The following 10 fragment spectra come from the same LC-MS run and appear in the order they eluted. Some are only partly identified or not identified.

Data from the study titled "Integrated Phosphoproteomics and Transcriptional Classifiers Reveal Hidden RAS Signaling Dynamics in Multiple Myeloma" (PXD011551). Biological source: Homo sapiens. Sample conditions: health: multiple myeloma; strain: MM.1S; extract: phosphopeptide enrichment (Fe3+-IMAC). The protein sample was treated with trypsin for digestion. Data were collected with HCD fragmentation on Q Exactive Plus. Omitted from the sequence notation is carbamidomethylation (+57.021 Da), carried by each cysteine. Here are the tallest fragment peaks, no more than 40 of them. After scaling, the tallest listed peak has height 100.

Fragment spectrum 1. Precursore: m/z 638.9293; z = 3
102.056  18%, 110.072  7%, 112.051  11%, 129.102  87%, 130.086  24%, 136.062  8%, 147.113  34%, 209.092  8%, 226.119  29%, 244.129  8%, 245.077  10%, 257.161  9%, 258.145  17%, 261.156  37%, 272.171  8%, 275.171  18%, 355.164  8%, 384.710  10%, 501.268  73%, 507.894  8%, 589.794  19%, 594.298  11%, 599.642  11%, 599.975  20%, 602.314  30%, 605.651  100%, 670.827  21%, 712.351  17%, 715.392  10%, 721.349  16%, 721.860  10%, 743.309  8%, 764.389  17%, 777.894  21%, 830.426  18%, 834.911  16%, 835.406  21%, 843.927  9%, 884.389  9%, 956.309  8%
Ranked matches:
1. SRSS(ph)NNDDEDLTPEQK 35%
2. SRS(ph)SNNDDEDLTPEQK 30%
3. S(ph)RSSNNDDEDLTPEQK 30%
The peaks do not settle the modification site.
Observed mass: 1913.766 Da
Assigned peaks for the leading candidate:
129.102	y1-H2O
501.268	y4
147.113	y1
602.314	y5
130.086	y1-NH3
830.426	y7
275.171	y2
102.056	immonium E
258.145	y2-NH3
715.392	y6
257.161	y2-H2O
355.164	internal PEQ
743.309	b7-H3PO4
956.309	b8

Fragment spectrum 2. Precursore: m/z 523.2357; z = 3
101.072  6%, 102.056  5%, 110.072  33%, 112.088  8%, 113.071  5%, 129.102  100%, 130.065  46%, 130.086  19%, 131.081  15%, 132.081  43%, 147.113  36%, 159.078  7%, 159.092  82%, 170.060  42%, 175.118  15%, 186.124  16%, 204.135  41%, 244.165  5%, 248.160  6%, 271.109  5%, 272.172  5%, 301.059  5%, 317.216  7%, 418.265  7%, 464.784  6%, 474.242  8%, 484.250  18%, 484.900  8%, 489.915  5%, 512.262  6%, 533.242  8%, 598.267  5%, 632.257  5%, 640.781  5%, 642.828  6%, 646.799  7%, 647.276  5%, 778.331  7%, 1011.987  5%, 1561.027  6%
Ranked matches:
1. WTSQHS(ph)NTQTLGK 50%
2. WTSQHSNT(ph)QTLGK 45%
The peaks do not settle the modification site.
Observed mass: 1566.685 Da
Assigned peaks for the leading candidate:
129.102	y1-H2O
159.092	immonium W
204.135	y2
147.113	y1
110.072	immonium H
130.086	y1-NH3
484.250	y9-H3PO4²⁺
186.124	y2-H2O
533.242	y9²⁺
418.265	y4
317.216	y3
101.072	immonium Q
640.781	y11²⁺

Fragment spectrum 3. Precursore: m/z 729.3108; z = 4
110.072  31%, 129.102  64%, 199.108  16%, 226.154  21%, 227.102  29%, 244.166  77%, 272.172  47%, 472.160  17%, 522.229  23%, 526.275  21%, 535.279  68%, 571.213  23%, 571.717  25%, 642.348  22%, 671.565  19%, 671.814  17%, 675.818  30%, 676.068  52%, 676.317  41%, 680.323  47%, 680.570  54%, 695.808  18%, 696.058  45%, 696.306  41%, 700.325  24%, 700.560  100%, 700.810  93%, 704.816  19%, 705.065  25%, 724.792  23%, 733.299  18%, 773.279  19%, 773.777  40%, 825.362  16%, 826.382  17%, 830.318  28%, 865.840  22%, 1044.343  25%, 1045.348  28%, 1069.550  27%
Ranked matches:
1. QRGSETGS(ph)ETHES(ph)DLAPSDKEAPTPK 10%
2. QRGS(ph)ETGS(ph)ETHESDLAPSDKEAPTPK 5%
3. QRGS(ph)ETGSETHES(ph)DLAPSDKEAPTPK 5%
4. QRGSETGSET(ph)HES(ph)DLAPSDKEAPTPK 5%
5. other 75%
The peaks do not settle the modification site.
Observed mass: 2913.214 Da
Assigned peaks for the leading candidate:
244.166	y2
535.279	y10²⁺
129.102	y1-H2O
773.777	b13²⁺
110.072	immonium H
1069.550	y10
705.065	parent-H3PO4⁴⁺ isotope
642.348	y6
526.275	y10-H2O²⁺
226.154	y2-H2O
704.816	parent-H3PO4⁴⁺

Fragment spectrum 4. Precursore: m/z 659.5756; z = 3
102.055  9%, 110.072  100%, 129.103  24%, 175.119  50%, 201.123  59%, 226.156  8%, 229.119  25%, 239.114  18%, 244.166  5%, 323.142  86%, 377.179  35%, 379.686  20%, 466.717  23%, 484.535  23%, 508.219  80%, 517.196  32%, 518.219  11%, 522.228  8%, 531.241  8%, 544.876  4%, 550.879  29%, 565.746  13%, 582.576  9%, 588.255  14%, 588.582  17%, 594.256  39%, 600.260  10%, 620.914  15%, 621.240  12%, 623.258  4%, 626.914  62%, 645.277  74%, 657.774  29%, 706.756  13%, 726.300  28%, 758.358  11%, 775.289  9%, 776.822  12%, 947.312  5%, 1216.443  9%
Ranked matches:
1. DLTHS(ph)DS(ph)ESSLHMSDR 95%
Calculated mass: 1975.7020 Da
Precursor mass error: +1.5 ppm
Explained intensity: 68%
Observed mass: 1975.705 Da
Order not shown by the fragments: D1-L2, T3-S7, S14-D15
Assigned peaks:
110.072	immonium H
323.142	y5²⁺
508.219	y4
645.277	y5
626.914	parent-H3PO4³⁺
201.123	a2
175.119	y1
377.179	y3
229.119	b2
466.717	y8²⁺
379.686	y6²⁺
239.114	internal TH
565.746	y10-H3PO4²⁺
706.756	y12-H3PO4²⁺
758.358	y6
102.055	immonium E
775.289	y13-H3PO4²⁺
531.241	y9²⁺
522.228	y9-H2O²⁺
947.312	b8-H3PO4
623.258	y11-H3PO4²⁺

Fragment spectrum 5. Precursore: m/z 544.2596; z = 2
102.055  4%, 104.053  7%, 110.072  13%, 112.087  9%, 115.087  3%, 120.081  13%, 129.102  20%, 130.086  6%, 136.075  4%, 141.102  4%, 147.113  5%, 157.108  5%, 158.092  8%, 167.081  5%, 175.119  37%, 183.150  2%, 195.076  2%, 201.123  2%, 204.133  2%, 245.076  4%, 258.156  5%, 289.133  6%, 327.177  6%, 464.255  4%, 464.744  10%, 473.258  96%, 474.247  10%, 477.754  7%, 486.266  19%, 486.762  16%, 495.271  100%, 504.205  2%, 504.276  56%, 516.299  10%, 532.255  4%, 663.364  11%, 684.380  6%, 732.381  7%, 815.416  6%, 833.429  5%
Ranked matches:
1. RTS(ph)FPLMR 98%
Calculated mass: 1086.5046 Da
Precursor mass error: +0.1 ppm
Explained intensity: 46%
Observed mass: 1086.505 Da
Order not shown by the fragments: R1-T2, P5-M7
Assigned peaks:
495.271	parent-H3PO4²⁺
175.119	y1
120.081	immonium F
663.364	y5
516.299	y4
474.247	b4-H3PO4
112.087	immonium R-NH3
158.092	y1-NH3
104.053	immonium M
732.381	y6-H3PO4
327.177	b3-H3PO4
289.133	y2-NH3
815.416	b7-H3PO4
684.380	b6-H3PO4
157.108	y1-H2O
833.429	y7-H3PO4
258.156	b2

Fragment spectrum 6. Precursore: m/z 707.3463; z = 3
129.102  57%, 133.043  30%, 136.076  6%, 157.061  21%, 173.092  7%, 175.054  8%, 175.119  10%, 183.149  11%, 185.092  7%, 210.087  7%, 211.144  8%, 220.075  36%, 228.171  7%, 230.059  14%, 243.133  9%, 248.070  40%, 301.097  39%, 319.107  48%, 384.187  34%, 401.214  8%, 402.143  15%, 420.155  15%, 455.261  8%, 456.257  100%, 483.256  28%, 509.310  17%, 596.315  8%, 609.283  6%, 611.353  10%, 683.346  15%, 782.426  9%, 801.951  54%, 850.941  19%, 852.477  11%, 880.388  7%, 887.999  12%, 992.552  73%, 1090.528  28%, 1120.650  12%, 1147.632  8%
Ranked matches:
1. CSATPSAQVKPIVSAS(ph)PPSR 95%
2. CSATPSAQVKPIVS(ph)ASPPSR 5%
The peaks do not settle the modification site.
Calculated mass: 2119.0133 Da
Precursor mass error: +1.8 ppm
Explained intensity: 81%
Observed mass: 2119.017 Da
Order not shown by the fragments: C1-S2, P5-K10, P11-I12, V13-S16, P17-S19
Assigned peaks for the leading candidate:
456.257	y4
992.552	y10-H3PO4
801.951	y16-H3PO4²⁺
319.107	b3
248.070	b2
301.097	b3-H2O
220.075	a2
384.187	internal PSAQ
133.043	a1
483.256	internal PSAQV
1090.528	y10
850.941	y16²⁺
683.346	y7-H3PO4
420.155	b4
402.143	b4-H2O
230.059	b2-H2O
887.999	y18-H3PO4²⁺
1120.650	y11-H3PO4
852.477	y17-H3PO4²⁺
183.149	internal PI-CO
175.119	y1
611.353	internal PSAQVK
596.315	y6-H3PO4
211.144	internal PI
173.092	internal AT
185.092	internal PS
880.388	y8
228.171	internal VK

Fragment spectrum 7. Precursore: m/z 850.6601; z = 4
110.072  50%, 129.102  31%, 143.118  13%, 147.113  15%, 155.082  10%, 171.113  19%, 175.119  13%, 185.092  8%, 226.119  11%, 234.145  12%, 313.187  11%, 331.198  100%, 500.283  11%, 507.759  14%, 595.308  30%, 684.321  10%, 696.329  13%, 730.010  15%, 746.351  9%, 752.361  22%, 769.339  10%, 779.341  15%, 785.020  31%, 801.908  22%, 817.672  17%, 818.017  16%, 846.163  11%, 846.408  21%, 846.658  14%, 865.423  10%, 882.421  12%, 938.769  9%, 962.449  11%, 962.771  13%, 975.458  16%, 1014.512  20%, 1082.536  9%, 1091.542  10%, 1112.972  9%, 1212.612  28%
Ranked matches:
1. GLLSNHTGSPRS(ph)PSTTYLHTPTPSEDAAIPSK 55%
2. GLLSNHTGS(ph)PRSPSTTYLHTPTPSEDAAIPSK 15%
3. GLLS(ph)NHTGSPRSPSTTYLHTPTPSEDAAIPSK 5%
4. other 25%
The peaks do not settle the modification site.
Observed mass: 3398.611 Da
Assigned peaks for the leading candidate:
331.198	y3
110.072	immonium H
129.102	y1-H2O
595.308	b12-H3PO4²⁺
1212.612	y12
846.408	parent-NH3⁴⁺
1014.512	y10
171.113	b2
975.458	b18²⁺
730.010	b20³⁺
147.113	y1
846.658	parent-NH3⁴⁺ isotope
507.759	y10²⁺
143.118	a2
696.329	b19³⁺
234.145	y2
313.187	y3-H2O
962.449	b27³⁺
846.163	parent-H2O⁴⁺
1091.542	y21-H3PO4²⁺
938.769	b26³⁺
185.092	internal SP

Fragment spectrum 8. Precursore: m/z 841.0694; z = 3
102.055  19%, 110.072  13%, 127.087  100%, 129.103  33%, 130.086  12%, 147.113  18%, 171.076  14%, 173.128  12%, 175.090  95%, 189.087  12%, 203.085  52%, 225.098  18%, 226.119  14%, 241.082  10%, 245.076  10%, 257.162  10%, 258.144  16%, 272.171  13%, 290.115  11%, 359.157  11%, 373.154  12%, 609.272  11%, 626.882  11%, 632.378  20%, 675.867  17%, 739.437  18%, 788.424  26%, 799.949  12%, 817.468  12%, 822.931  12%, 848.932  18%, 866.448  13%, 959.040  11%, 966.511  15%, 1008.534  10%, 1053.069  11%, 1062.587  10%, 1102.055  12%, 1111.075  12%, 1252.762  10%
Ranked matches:
1. AMSTTSISS(ph)PQPGKLRS(ph)PFLQK 90%
Calculated mass: 2520.1849 Da
Precursor mass error: +0.6 ppm
Explained intensity: 59%
Observed mass: 2520.186 Da
Order not shown by the fragments: A1-M2, T4-S9, P10-Q11, P12-S17, P18-Q21
Assigned peaks:
175.090	a2
203.085	b2
129.103	y1-H2O
788.424	y13²⁺
632.378	y5
739.437	y13-H3PO4²⁺
147.113	y1
675.867	y11²⁺
258.144	y2-NH3
966.511	y17-H3PO4²⁺
171.076	internal ST-H2O
226.119	internal PQ
866.448	y15-H3PO4²⁺
373.154	b4-H2O
189.087	internal ST
130.086	y1-NH3
822.931	y14-H3PO4²⁺
1111.075	y20-H3PO4²⁺
290.115	b3
626.882	y11-H3PO4²⁺
1252.762	y11-H3PO4
257.162	y2-H2O

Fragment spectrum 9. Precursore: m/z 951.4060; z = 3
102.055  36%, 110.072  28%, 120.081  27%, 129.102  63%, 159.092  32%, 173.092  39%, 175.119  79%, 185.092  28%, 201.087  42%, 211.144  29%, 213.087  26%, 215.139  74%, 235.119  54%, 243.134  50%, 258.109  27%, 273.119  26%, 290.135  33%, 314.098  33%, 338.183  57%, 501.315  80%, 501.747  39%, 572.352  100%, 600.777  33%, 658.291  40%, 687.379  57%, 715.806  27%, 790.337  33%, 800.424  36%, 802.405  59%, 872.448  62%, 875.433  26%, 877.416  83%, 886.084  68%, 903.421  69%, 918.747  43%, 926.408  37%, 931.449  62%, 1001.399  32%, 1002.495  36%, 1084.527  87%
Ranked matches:
1. IEDS(ph)EPHIPLIDDT(ph)DAEDDAPTKR 99%
Calculated mass: 2851.1838 Da
Precursor mass error: +4.3 ppm
Explained intensity: 67%
Observed mass: 2851.196 Da
Order not shown by the fragments: I1-E2, D3-I8, P9-D15, P21-K23
Assigned peaks:
572.352	y5
877.416	y16-H3PO4²⁺
501.315	y4
175.119	y1
215.139	a2
903.421	b8-H3PO4
931.449	y8
802.405	y7
687.379	y6
235.119	internal PH
243.134	b2
918.747	parent-H3PO4³⁺
201.087	internal AE
658.291	y12-H3PO4²⁺
501.747	y9²⁺
173.092	internal AE-CO
926.408	y16²⁺
102.055	immonium E
1002.495	y9
790.337	b7-H3PO4
600.777	y11-H3PO4²⁺
1001.399	b8
211.144	internal IP
110.072	immonium H
715.806	y13-H3PO4²⁺

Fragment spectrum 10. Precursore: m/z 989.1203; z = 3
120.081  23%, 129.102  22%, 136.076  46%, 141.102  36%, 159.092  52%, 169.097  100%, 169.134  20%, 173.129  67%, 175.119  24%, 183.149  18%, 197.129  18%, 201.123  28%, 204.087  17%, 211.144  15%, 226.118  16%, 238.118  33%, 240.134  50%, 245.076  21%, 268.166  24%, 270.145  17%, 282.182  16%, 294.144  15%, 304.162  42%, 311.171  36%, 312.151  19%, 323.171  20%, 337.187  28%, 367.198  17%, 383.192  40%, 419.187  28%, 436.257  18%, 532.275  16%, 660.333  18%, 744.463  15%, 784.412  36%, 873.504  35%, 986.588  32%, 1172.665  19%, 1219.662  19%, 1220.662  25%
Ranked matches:
1. SIS(ph)QDSLDELSMEDYWIELENIKK 25%
2. SISQDS(ph)LDELSMEDYWIELENIKK 25%
3. SISQDSLDELS(ph)MEDYWIELENIKK 20%
4. SISQDSLDELSMEDY(ph)WIELENIKK 10%
5. other 20%
The peaks do not settle the modification site.
Observed mass: 2964.339 Da
Assigned peaks for the leading candidate:
173.129	a2
159.092	immonium W
136.076	immonium Y
873.504	y7
986.588	y8
201.123	b2
129.102	y1-H2O
1172.665	y9
270.145	b3-H3PO4
744.463	y6